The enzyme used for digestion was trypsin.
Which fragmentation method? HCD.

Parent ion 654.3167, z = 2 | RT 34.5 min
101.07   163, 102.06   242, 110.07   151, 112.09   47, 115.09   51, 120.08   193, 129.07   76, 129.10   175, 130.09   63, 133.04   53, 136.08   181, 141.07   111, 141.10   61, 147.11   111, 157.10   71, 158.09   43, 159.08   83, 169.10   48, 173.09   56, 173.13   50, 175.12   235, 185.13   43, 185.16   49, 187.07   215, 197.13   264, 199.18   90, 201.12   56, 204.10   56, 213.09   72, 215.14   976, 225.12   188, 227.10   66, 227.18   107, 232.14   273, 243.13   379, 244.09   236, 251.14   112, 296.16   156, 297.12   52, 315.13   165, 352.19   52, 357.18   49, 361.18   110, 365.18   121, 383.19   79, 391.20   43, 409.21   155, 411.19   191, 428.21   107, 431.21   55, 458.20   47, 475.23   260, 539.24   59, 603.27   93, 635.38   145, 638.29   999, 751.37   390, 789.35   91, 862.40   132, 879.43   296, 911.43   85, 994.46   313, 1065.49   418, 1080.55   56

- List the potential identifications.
  ELADQIYNEGR
Chance of being right: 99%

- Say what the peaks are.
  101.07 imm Q
102.06 a1
112.09 imm R-NH3
136.08 imm Y
158.09 y1-NH3
159.08 internal-AD-CO
175.12 y1
185.13 internal-LA
187.07 internal-AD
215.14 a2
225.12 b2-H2O
232.14 y2
243.13 b2
244.09 internal-DQ
296.16 b3-H2O
315.13 internal-ADQ
357.18 internal-DQI
361.18 y3
391.20 internal-IYN
411.19 b4-H2O
428.21 internal-LADQ
431.21 y7-H2O 2+
458.20 y4-NH3
475.23 y4
539.24 b5-H2O
638.29 y5
751.37 y6
862.40 y7-NH3
879.43 y7
994.46 y8
1065.49 y9

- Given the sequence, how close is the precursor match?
  From the calculated m/z, 654.3149, an error of +2.7 ppm follows.

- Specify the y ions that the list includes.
  y1, y2, y3, y4, y5, y6, y7, y8 and y9.

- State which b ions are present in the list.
  b2.